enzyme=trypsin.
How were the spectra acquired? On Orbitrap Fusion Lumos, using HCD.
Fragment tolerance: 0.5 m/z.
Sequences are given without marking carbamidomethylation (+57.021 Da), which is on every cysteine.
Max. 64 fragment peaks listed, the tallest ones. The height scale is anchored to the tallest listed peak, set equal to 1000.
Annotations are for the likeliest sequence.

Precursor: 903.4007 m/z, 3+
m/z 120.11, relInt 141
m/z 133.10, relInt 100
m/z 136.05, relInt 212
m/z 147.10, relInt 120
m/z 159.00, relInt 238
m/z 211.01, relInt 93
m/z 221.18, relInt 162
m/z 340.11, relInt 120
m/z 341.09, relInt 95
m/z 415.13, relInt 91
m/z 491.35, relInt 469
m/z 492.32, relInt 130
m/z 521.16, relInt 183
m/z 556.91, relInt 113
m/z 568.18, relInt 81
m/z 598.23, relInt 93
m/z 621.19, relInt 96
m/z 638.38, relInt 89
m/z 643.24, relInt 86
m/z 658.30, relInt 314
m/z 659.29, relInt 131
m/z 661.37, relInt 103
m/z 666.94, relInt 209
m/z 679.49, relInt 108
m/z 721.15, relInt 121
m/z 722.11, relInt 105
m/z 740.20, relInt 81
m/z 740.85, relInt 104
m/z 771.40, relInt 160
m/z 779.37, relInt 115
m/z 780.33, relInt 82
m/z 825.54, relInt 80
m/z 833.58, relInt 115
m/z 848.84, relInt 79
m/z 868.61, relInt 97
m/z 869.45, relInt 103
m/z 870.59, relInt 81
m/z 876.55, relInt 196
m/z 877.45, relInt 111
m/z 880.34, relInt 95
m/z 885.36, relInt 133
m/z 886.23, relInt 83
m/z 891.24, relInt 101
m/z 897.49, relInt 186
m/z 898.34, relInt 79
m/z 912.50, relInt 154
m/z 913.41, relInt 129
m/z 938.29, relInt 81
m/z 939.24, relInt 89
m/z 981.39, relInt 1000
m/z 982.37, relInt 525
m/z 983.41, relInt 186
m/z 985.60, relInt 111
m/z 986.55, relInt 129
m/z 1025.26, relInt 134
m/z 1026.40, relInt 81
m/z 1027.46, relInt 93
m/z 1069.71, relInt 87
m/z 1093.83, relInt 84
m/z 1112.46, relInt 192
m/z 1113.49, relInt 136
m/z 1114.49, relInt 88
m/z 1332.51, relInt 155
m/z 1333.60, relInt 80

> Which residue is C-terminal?
Arginine, i.e. R.

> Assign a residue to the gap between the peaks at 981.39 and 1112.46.
A residue mass of 131.04, that of methionine (M), matches the observed gap of 131.07.

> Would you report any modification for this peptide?
Yes, this peptide has oxidation on M4.

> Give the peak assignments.
y4: 521.16
y5: 658.30
y6: 771.40
y8: 981.39
y8^2: 491.35
y9: 1112.46
y9^2: 556.91
y10^2: 638.38
y11: 1332.51
y11^2: 666.94
y12^2: 740.20
y13^2: 833.58
y15^2: 912.50
y18^2: 1093.83
b7: 885.36
b6-NH3: 721.15
b8-H2O: 938.29
b8-NH3: 939.24
b9-H2O: 1025.26
parent-H2O^3: 897.49
Imm-F: 120.11
Imm-Y: 136.05
Imm-W: 159.00
y5 isotope: 659.29
b7 isotope: 886.23
y8 isotope: 982.37
b9-H2O isotope: 1026.40
y9 isotope: 1113.49
y11 isotope: 1333.60

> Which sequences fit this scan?
QSCM[Oxidation]NTFASWFGYMPLIHSQMR (99%)

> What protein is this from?
Exostosin-1 (EXT1, Q16394), residues 702 to 723.

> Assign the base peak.
The peak at m/z 981.39 belongs to y8, i.e. the last 8 residues (PLIHSQMR), charge 1+.

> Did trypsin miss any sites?
None.